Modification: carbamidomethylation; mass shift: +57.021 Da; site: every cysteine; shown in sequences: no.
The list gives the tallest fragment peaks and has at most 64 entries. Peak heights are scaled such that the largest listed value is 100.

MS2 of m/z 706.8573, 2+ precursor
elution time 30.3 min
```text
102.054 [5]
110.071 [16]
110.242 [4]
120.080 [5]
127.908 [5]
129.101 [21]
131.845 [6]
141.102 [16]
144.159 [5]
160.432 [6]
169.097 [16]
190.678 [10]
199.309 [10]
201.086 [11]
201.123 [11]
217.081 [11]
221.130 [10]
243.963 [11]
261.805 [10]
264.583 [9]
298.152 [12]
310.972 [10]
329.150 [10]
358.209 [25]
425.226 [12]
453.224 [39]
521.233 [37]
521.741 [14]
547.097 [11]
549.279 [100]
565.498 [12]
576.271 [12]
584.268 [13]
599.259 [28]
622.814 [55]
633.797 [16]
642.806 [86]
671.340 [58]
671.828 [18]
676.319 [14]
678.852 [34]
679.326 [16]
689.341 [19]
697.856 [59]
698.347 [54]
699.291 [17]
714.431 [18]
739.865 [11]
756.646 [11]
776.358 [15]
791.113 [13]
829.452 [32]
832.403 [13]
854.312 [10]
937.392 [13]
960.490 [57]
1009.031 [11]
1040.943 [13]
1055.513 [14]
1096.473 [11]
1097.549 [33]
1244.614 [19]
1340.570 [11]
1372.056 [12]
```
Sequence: APFHMDSLRPNK (0.99)
Mass error: -2.1 ppm | Observed mass: 1411.700 Da | Residues whose order the peaks leave open: S7-R9, P10-N11
Marked peaks: 110.071 (immonium H), 120.080 (immonium F), 129.101 (y1-H2O), 141.102 (a2), 169.097 (b2), 201.123 (int. SL), 298.152 (b3-H2O), 358.209 (y3), 425.226 (a4), 453.224 (b4), 549.279 (y9++), 584.268 (b5), 622.814 (y10++), 633.797 (b11++), 671.340 (y11++), 697.856 (p-H2O++), 698.347 (p-NH3++), 699.291 (b6), 714.431 (y6), 829.452 (y7), 960.490 (y8), 1055.513 (b9), 1097.549 (y9), 1244.614 (y10)

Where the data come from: Sample details: run type: standard. Which fragmentation method? HCD. Material: synthetic peptides.